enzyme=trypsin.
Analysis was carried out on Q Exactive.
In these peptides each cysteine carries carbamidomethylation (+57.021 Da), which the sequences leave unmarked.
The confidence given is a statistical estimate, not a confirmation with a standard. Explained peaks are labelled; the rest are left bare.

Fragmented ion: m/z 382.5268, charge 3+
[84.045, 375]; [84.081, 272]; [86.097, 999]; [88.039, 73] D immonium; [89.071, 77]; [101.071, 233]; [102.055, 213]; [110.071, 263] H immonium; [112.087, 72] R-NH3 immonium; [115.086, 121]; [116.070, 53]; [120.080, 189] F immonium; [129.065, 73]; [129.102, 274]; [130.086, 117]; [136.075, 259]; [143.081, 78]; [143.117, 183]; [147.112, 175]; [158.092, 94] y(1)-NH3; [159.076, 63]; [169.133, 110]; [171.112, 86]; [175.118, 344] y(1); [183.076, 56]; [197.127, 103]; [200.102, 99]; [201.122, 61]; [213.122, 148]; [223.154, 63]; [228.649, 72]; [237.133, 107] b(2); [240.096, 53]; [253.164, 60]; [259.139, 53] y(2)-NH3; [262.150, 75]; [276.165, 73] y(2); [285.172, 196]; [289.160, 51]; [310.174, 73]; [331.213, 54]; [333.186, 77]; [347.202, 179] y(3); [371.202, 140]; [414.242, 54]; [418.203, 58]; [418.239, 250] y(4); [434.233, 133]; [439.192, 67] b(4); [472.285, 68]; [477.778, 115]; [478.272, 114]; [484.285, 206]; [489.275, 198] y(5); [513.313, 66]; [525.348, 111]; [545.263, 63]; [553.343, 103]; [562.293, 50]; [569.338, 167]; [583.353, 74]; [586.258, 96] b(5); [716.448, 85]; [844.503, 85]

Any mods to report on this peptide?
No modifications to list.

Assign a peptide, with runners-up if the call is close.
VHSDFAAAATR [99%]